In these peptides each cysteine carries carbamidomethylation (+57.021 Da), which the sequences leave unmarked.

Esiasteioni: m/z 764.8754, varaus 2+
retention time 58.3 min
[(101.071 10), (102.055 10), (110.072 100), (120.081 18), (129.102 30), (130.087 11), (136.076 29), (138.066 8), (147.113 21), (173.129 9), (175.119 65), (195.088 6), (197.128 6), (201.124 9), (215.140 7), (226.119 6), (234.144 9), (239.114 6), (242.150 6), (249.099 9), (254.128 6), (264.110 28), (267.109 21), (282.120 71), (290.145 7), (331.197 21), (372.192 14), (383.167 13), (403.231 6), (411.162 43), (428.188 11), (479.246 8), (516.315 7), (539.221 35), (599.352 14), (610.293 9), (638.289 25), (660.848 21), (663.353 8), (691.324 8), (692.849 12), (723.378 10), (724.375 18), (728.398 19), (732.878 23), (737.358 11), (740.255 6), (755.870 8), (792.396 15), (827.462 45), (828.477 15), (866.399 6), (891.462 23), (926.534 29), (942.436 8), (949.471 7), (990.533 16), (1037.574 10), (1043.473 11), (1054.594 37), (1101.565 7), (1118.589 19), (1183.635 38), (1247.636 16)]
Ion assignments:
175.119  y1
290.145  y2
403.231  y3
516.315  y4
663.353  y5
792.396  y6
891.462  y7
990.533  y8
1118.589  y9
1247.636  y10
692.849  y11^2
282.120  b3
411.162  b4
539.221  b5
638.289  b6
737.358  b7
866.399  b8
599.352  y5-64
728.398  y6-64
827.462  y7-64
926.534  y8-64
1054.594  y9-64
1101.565  y9-17
1183.635  y10-64
660.848  y11-64^2
264.110  b3-18
254.128  a3
383.167  a4
610.293  a6
732.878  precursor-64^2
755.870  precursor-18^2
195.088  GH internal
239.114  HE-28 internal
249.099  HE-18 internal
267.109  HE internal
101.071  imm(Q)
102.055  imm(E)
110.072  imm(H)
Proposed sequence: SGHEQVVEM[Oxidation]LLDR
How sure: 99%
Modifications: oxidation on M9
Elemental formula: C63H105N19O23S
Share of listed intensity explained: 73%
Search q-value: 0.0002
Neutral mass: 1527.736 Da
Stretches of unproven order: S1-G2

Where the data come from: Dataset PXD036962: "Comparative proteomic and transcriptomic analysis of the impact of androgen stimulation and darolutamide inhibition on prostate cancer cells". Species: Homo sapiens. Androgen-sensitive VCaP prostate cancer cells were stimulated with the synthetic androgen R1881 and treated with the AR antagonist darolutamide, and profiled by label-free proteomics at two time points. The study compares protein responses with transcript responses to androgen stimulation and AR inhibition. Experimental condition: strain: VCaP; material: prostate cancer cell line. The enzyme used for digestion was trypsin. MS2 spectra: HCD, acquired on Q Exactive Plus.